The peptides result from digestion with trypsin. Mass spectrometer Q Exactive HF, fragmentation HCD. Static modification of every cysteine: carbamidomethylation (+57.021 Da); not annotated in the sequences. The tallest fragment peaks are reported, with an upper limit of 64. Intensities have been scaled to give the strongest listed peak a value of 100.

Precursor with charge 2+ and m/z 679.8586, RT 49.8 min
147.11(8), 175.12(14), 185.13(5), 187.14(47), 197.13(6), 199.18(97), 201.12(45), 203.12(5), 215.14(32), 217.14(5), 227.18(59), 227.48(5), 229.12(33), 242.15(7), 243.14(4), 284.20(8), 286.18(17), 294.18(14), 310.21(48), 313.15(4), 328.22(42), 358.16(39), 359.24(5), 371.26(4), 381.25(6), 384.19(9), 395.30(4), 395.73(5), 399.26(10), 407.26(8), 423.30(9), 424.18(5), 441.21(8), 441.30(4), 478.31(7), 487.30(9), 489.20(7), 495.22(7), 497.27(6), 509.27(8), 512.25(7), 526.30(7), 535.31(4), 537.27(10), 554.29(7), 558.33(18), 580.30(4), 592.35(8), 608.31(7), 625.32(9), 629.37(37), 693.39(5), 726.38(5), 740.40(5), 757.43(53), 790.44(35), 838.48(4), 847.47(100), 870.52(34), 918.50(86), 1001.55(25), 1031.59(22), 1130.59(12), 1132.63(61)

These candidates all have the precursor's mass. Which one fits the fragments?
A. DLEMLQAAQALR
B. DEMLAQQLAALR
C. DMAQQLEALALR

Choose A, DLEMLQAAQALR. Matched fragment ions of the b and y series: 12 for A, 4 for B and 2 for C.

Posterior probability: 99%
Peak labels:
y1: 175.12
y3: 359.24
y4: 487.30
y5: 558.33
y6: 629.37
y7: 757.43
y8: 870.52
y9: 1001.55
y10: 1130.59
b2: 229.12
b3: 358.16
b4: 489.20
y7-NH3: 740.40
a2: 201.12
Another precursor seems to contribute: IITLAGPTNAIFK, charge 2, m/z 679.90; its peaks: y1 147.11, b2 227.18, y2 294.18, b3 328.22, y3 407.26, b4 441.30, y6 693.39, y7 790.44, y8 847.47, y9 918.50, y10 1031.59, y11 1132.63